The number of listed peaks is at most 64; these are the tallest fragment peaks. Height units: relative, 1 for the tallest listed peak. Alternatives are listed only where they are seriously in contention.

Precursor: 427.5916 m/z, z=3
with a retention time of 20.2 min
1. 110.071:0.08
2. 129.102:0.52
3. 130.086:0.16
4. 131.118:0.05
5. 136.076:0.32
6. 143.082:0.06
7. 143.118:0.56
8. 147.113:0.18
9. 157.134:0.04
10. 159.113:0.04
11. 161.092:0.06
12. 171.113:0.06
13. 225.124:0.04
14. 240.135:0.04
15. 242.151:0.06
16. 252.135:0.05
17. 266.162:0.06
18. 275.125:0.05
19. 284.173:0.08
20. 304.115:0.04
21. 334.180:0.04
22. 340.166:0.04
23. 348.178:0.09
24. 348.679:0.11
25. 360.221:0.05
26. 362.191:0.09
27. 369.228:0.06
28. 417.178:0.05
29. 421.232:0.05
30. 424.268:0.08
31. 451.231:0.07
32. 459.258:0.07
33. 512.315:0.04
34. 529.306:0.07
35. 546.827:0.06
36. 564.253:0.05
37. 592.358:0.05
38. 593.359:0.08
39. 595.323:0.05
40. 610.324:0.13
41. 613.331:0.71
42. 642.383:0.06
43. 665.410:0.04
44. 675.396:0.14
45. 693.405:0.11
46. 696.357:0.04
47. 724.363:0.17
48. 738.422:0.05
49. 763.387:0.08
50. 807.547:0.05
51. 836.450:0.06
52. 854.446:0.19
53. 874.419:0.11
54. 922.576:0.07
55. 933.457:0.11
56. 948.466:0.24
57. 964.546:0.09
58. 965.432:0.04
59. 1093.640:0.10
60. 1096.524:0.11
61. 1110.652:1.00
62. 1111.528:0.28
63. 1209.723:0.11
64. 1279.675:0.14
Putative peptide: AVSTDYKKLKK (0.99)
Elemental formula: C58H101N15O17 | Monoisotopic mass: 1279.7500 Da | Precursor error: +2.3 ppm | Cleavages seen: 6 of 10 | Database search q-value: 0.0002 | Protein: NADH dehydrogenase [ubiquinone] 1 alpha subcomplex subunit 4-like 2 (NDUFA4L2, Q9NRX3) | Protein positions: 72-82 | Measured neutral mass: 1279.753 Da
Fragment assignments:
129.102	y1-H2O
130.086	y1-NH3
136.076	immonium Y
143.118	a2
147.113	y1
171.113	b2
240.135	b3-H2O
304.115	int STD
512.315	y8^2
546.827	y9-H2O^2
807.547	y6
922.576	y7
1110.652	y9
1209.723	y10

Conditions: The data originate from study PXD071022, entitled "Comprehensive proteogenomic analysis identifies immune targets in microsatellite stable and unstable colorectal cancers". Sample: Homo sapiens. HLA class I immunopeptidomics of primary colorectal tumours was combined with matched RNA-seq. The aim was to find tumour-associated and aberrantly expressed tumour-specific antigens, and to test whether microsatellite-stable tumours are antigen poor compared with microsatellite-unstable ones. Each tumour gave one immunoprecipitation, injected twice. No digest: the peptides were measured without adding a protease. Measured on Orbitrap Ascend.